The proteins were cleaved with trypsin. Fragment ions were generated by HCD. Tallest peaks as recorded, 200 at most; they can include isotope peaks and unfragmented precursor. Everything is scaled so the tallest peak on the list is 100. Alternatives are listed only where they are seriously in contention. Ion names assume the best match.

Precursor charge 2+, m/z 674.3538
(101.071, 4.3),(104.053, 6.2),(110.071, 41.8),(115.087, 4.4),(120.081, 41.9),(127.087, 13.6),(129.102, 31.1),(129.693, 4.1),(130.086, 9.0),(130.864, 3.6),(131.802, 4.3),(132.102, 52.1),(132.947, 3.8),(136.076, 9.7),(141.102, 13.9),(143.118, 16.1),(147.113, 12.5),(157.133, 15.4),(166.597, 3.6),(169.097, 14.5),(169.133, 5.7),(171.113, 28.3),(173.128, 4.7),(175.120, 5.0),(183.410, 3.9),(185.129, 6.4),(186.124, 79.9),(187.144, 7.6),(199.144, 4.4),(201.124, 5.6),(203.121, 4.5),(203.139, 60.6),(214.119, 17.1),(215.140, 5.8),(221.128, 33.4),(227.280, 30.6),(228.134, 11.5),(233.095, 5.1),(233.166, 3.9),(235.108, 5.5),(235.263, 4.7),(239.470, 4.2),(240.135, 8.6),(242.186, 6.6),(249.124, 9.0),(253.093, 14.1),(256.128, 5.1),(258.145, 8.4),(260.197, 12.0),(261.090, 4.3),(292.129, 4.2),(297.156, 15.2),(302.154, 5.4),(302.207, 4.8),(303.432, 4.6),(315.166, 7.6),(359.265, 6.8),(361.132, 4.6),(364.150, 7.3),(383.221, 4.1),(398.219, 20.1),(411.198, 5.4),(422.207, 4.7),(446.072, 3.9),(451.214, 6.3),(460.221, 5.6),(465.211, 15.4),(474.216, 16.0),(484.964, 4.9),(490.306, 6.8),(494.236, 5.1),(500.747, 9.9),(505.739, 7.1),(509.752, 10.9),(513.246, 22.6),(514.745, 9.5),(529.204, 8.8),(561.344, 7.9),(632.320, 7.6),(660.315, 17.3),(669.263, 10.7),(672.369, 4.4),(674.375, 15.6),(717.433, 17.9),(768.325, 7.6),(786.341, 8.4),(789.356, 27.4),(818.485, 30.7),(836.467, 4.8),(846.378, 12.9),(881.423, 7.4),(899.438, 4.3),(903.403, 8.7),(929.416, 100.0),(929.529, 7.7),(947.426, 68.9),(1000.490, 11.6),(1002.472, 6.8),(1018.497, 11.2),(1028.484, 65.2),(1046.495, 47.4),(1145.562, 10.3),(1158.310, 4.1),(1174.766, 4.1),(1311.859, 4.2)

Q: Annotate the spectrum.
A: [(132.102, "y1 +I"), (203.139, "y2 +A"), (302.207, "y3 +V"), (398.219, "b3 +FLH"), (513.246, "b4 +D"), (660.315, "b5 +F"), (789.356, "b6 +E"), (846.378, "b7 +G"), (947.426, "b8 +T"), (474.216, "b8++"), (1046.495, "b9 +V"), (1145.562, "b10 +V"), (185.129, "y2-H2O"), (929.416, "b8-H2O"), (465.211, "b8-H2O++"), (1028.484, "b9-H2O"), (514.745, "b9-H2O++"), (233.166, "a2"), (632.320, "a5"), (1018.497, "a9"), (143.118, "int VA-CO"), (171.113, "int VA"), (173.128, "int TV-CO"), (199.144, "int VV"), (201.124, "int TV"), (240.135, "int GTV-H2O"), (253.093, "int HD"), (258.145, "int GTV"), (529.204, "int HDFE"), (110.071, "imm H"), (120.081, "imm F")]

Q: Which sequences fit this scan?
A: FLHDFEGTVVAI
Assignment confidence: firm, 99%